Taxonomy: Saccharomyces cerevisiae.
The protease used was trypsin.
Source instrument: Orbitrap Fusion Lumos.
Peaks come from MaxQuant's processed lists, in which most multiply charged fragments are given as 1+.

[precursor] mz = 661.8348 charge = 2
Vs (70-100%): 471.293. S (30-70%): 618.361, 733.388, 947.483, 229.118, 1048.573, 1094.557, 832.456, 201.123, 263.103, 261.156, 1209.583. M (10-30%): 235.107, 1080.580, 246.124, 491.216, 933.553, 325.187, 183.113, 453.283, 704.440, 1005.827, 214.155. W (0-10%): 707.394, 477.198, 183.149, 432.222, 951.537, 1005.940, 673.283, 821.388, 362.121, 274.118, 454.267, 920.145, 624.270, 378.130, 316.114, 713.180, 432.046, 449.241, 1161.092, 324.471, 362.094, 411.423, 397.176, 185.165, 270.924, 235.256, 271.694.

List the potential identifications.
IDFDVDFPINK
Confidence: 0.99

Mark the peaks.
{"261.156": "y2", "471.293": "y4", "618.361": "y5", "733.388": "y6", "832.456": "y7", "947.483": "y8", "1094.557": "y9", "1209.583": "y10", "229.118": "b2", "491.216": "b4", "453.283": "y4-H2O", "454.267": "y4-NH3", "201.123": "a2", "235.107": "internal DF-CO", "263.103": "internal DF", "325.187": "internal PIN", "378.130": "internal DFD", "477.198": "internal DFDV"}

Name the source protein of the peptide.
U3 small nucleolar RNA-associated protein 4 (UTP4, Q06679), residues 657 to 667.

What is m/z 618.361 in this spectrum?
You are looking at y5 at m/z 618.361, which corresponds to the last 5 residues (FPINK), charge 1+.